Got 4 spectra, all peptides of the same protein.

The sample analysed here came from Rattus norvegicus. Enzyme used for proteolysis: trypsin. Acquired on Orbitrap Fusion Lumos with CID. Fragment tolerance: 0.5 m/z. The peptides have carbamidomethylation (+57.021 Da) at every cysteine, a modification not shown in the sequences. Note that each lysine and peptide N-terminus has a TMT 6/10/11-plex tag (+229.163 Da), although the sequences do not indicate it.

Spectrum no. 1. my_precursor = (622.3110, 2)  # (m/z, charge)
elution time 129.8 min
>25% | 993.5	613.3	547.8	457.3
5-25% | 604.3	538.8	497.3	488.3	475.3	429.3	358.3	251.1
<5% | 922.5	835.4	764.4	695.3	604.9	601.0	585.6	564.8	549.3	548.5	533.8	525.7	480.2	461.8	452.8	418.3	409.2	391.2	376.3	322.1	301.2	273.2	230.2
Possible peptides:
1. AFTSQASATM: 0.99
Explained peaks:
ion	m/z
y2	251.1
a1	273.2
b1	301.2
y4	409.2
prec-H2O++	613.3
b5	764.4
b6	835.4
b7	922.5
b8	993.5

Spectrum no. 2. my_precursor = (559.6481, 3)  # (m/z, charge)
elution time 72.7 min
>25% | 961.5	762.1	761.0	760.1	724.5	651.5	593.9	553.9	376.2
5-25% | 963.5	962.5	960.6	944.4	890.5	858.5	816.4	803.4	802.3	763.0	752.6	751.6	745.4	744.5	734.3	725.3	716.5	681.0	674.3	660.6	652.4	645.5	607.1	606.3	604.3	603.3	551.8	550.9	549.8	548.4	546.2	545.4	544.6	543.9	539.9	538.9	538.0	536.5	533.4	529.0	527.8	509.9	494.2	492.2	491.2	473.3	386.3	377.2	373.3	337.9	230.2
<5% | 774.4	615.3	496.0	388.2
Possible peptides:
1. SASQAQLRDDK: 0.99
Explained peaks:
ion	m/z
y1	376.2
y1 iso1	377.2
b2	388.2
y2-H2O	473.3
y2	491.2
y2 iso1	492.2
b8++	536.5
y7++	538.0
prec-H2O+++	553.9
b9++	593.9
b4	603.3
b4 iso1	604.3
y3	606.3
y3 iso1	607.1
y9++	645.5
b10++	651.5
b5	674.3
y10++	681.0
y4-H2O	744.5
y4-NH3	745.4
b6	802.3
b6 iso1	803.4
y5-NH3	858.5

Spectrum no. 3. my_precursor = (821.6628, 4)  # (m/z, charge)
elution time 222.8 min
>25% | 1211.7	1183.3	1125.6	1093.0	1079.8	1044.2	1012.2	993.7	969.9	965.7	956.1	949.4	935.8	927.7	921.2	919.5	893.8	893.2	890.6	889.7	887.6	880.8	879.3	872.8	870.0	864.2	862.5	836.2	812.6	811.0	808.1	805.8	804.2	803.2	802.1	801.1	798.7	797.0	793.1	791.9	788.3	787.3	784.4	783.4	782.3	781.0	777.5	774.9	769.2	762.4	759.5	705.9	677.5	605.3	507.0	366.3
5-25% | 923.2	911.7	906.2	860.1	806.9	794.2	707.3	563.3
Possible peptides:
1. HLPATIGDYTDFYSSLQHATNVGIMFR: 0.99
Explained peaks:
ion	m/z
y5-H2O	605.3
b11++	707.3
y14++ or b12++	781.0
b14++	906.2
b7	919.5
y16++ or y25+++	935.8
b15++	949.4
y17++	993.7
y18++	1044.2
y19++	1125.6
y20++	1183.3
y21++	1211.7

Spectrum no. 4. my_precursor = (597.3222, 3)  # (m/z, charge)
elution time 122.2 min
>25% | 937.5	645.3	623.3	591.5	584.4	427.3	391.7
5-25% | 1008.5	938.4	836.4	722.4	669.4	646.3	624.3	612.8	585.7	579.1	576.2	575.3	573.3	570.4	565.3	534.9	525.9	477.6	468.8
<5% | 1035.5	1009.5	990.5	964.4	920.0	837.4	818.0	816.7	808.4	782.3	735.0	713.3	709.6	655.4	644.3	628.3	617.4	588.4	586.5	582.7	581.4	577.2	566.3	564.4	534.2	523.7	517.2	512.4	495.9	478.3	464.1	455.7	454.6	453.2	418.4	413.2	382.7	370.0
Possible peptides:
1. SSLQHATNVGIMFR: 0.99
Explained peaks:
ion	m/z
b5++	391.7
b6++	427.3
y3	453.2
b7++	477.6
b3	517.2
b8-H2O++	525.9
b8++	534.9
y10++	573.3
b9-H2O++	575.3
b9++	584.4
prec-H2O+++	591.5
b10++	612.8
y5	623.3
y5 iso1	624.3
b4	645.3
b4 iso1	646.3
b11++	669.4
y6	722.4
b12++	735.0
b5	782.3
b13++	808.4
y7	836.4
y7 iso1	837.4
y8	937.5
y8 iso1	938.4
y9	1008.5
y9 iso1	1009.5

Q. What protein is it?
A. Fumarylacetoacetase (Fah, P25093).

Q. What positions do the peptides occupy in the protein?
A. SASQAQLRDDK (90-100), AFTSQASATM (106-115), HLPATIGDYTDFYSSLQHATNVGIMFR (116-142), SSLQHATNVGIMFR (129-142).

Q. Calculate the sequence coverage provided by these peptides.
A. Sequence coverage: 48/419 residues, 11%.